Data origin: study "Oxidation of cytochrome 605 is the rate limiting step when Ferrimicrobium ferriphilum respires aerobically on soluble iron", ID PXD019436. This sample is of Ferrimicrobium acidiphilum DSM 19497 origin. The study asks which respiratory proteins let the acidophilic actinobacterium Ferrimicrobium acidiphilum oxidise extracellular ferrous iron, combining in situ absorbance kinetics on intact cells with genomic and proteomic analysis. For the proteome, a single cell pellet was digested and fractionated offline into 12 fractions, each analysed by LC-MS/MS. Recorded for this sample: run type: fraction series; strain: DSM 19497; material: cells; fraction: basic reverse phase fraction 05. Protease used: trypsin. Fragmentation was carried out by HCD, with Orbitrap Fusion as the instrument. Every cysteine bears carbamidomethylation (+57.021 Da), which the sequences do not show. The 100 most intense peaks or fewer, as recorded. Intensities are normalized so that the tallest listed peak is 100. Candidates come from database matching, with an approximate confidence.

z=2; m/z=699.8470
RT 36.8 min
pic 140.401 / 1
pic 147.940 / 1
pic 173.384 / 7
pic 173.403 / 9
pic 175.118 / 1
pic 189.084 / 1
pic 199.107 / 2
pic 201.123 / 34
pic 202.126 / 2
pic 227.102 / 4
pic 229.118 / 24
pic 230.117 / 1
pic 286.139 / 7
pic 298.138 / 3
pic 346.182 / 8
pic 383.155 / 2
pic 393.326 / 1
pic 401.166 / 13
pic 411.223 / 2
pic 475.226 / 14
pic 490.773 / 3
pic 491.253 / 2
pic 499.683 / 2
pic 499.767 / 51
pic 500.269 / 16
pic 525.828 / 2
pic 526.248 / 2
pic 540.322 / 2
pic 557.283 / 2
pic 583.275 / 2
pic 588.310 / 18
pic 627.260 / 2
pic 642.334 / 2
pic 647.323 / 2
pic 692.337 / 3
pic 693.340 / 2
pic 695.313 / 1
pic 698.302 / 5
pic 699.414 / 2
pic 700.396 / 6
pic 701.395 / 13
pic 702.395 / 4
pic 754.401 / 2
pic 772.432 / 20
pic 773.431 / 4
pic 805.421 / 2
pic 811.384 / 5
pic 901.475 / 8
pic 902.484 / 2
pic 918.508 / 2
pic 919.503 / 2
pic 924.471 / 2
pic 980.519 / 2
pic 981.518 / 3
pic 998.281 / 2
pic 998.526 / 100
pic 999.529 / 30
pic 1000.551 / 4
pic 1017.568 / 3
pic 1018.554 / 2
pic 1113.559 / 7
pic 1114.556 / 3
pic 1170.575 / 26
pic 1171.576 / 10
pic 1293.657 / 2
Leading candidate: DLGDPEALLEGNR
Match probability: 99%
Mods: none; Calculated mass: 1397.6787 Da; Precursor error: +0.6 ppm; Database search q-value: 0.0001; Protein match: Glucose-1-phosphate thymidylyltransferase (rmlA, A0A0D8FY68); Position in protein: 222-234; Organism: Ferrimicrobium acidiphilum; Neutral mass: 1397.679 Da; Order not shown by the fragments: A7-L8, G11-N12
What each peak is: 175.12 (y1+) | 346.18 (y3+) | 475.23 (y4+) | 588.31 (y5+) | 772.43 (y7+) | 901.48 (y8+) | 998.53 (y9+) | 499.77 (y9++) | 1113.56 (y10+) | 557.28 (y10++) | 1170.58 (y11+) | 642.33 (y12++) | 229.12 (b2+) | 286.14 (b3+) | 401.17 (b4+) | 627.26 (b6+) | 811.38 (b8+) | 924.47 (b9+) | 980.52 (y9-H2O+) | 491.25 (y9-NH3++) | 383.16 (b4-H2O+) | 201.12 (a2+) | 199.11 (PE-CO internal) | 227.10 (PE internal) | 298.14 (PEA internal) | 411.22 (PEAL internal) | 202.13 (a2+ isotope) | 500.27 (y9++ isotope) | 773.43 (y7+ isotope) | 902.48 (y8+ isotope) | 999.53 (y9+ isotope) | 1114.56 (y10+ isotope) | 1171.58 (y11+ isotope)